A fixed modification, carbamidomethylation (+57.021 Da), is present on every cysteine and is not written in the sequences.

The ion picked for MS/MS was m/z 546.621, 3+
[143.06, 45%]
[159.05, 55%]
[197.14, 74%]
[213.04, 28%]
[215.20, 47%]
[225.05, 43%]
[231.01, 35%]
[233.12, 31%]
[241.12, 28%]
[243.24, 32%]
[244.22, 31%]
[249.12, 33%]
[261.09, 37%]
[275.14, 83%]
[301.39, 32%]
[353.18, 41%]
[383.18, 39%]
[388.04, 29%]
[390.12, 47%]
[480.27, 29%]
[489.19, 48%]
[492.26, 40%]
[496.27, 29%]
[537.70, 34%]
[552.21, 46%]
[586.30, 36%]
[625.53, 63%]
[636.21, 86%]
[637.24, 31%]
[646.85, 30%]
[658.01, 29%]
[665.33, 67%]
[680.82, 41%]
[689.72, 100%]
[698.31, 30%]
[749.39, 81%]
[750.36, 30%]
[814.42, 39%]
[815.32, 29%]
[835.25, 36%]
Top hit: ELQEM(ox)ELLFVDKK
Estimated confidence: very strong, 99%
Not ruled out: none
PTMs: oxidation on M5; Molecular formula: C73H120N16O24S; Monoisotopic mass: 1636.8382 Da; Matched intensity: 29%; Bonds covered: 7 of 12; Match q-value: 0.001; From protein: Methionine--tRNA ligase (metG, D6GRZ5); Position in protein: 513-525; Species: Filifactor alocis; Order not fixed by the main ion series: E1-L2, Q3-M5, E6-L7
Explained peaks:
[143.06, 45%] (n/a)
[159.05, 55%] (n/a)
[197.14, 74%] (n/a)
[213.04, 28%] (n/a)
[215.20, 47%] (n/a)
[225.05, 43%] (b2-18)
[231.01, 35%] (n/a)
[233.12, 31%] (n/a)
[241.12, 28%] (n/a)
[243.24, 32%] (n/a)
[244.22, 31%] (n/a)
[249.12, 33%] (n/a)
[261.09, 37%] (n/a)
[275.14, 83%] (y2)
[301.39, 32%] (n/a)
[353.18, 41%] (n/a)
[383.18, 39%] (n/a)
[388.04, 29%] (n/a)
[390.12, 47%] (y3)
[480.27, 29%] (n/a)
[489.19, 48%] (y4)
[492.26, 40%] (n/a)
[496.27, 29%] (y8^2+)
[537.70, 34%] (n/a)
[552.21, 46%] (n/a)
[586.30, 36%] (n/a)
[625.53, 63%] (n/a)
[636.21, 86%] (y5)
[637.24, 31%] (y5 isotope)
[646.85, 30%] (n/a)
[658.01, 29%] (n/a)
[665.33, 67%] (n/a)
[680.82, 41%] (n/a)
[689.72, 100%] (n/a)
[698.31, 30%] (y11^2+)
[749.39, 81%] (y6)
[750.36, 30%] (y6 isotope)
[814.42, 39%] (n/a)
[815.32, 29%] (n/a)
[835.25, 36%] (n/a)

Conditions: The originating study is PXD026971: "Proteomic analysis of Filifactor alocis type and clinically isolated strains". Material from Filifactor alocis was analysed. The study compares the whole proteomes of a Filifactor alocis reference strain and nine clinical oral isolates by label-free quantification, in triplicate cultures per strain. Strains carrying the RTX toxin gene ftxA are compared with strains lacking it. Sample details: material: cells; medium: fastidious anaerobe agar; time: 3 days; extract: tryptic digest (PreOmics iST). The digesting enzyme was trypsin. Note that the data were acquired on Orbitrap Fusion with HCD fragmentation. Expect fragment mass errors of up to 0.5 m/z.